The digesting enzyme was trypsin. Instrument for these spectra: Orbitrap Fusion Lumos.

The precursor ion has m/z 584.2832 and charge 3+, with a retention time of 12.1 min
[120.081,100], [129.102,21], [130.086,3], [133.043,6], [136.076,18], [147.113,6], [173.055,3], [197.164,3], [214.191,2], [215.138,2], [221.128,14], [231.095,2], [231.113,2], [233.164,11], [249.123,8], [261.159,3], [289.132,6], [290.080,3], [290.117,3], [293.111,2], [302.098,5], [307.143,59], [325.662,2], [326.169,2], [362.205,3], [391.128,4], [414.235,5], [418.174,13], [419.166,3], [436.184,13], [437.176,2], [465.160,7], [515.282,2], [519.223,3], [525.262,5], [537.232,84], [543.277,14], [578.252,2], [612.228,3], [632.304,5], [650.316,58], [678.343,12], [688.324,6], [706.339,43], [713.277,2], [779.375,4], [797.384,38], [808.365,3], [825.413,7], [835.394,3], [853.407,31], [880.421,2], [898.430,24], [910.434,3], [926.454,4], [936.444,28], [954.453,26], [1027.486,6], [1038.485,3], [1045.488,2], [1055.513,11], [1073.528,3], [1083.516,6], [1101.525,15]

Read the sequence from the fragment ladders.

The precursor at m/z 584.2832 with charge 3+ has a neutral mass of 1749.828 Da.

The y series goes from the C-terminus, and its starting value is water plus a proton (19.018):
y1 147.113: +128.095 = K
y2 307.143: +160.030 = C(+57.02)
y3 436.184: +129.041 = E
y4 537.232: +101.048 = T
y5 650.316: +113.084 = L/I
y6 797.384: +147.068 = F
y7 898.430: +101.046 = T
End of the y ladder to MH+: 852.41 = residues not identified by this step

b ions, from the N-terminus, starting at a proton (1.007):
b ion 414.235: +413.228 = residues not identified by this step
b ion 543.277: +129.042 = E
b ion 706.339: +163.062 = Y
b ion 853.407: +147.068 = F
b ion 954.453: +101.046 = T
b ion 1101.525: +147.072 = F

Putting the steps together: <gap 413.228>EYFTFLTEC(cam)K. This is not a full sequence. Mass does not tell L from I, so L stands for either.

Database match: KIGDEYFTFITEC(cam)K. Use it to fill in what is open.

- KIGD: calculated 413.227, observed 413.228
Calculated mass 1749.828 Da; observed 1749.828 Da.

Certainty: 0.99
Annotated peaks: 147.113 y1 | 307.143 y2 | 436.184 y3 | 537.232 y4 | 650.316 y5 | 325.662 y5^2 | 797.384 y6 | 898.430 y7 | 414.235 b4 | 543.277 b5 | 706.339 b6 | 853.407 b7 | 954.453 b8 | 1101.525 b9 | 129.102 y1-H2O | 130.086 y1-NH3 | 289.132 y2-H2O | 290.117 y2-NH3 | 418.174 y3-H2O | 519.223 y4-H2O | 632.304 y5-H2O | 779.375 y6-H2O | 880.421 y7-H2O | 1027.486 y8-H2O | 525.262 b5-H2O | 688.324 b6-H2O | 835.394 b7-H2O | 936.444 b8-H2O | 1083.516 b9-H2O | 214.191 a2 | 515.282 a5 | 678.343 a6 | 825.413 a7 | 926.454 a8 | 1073.528 a9 | 173.055 int(GD) | 215.138 int(IT) | 221.128 int(FT-CO) | 231.095 int(TE) | 231.113 int(FT-H2O) | 233.164 int(FI-CO) | 249.123 int(FT) | 261.159 int(FI) | 290.080 int(EC(cam)) | 293.111 int(EY) | 302.098 int(GDE) | 362.205 int(TFI) | 391.128 int(TEC(cam)) | 465.160 int(GDEY) | 120.081 F immonium | 133.043 C(cam) immonium | 136.076 Y immonium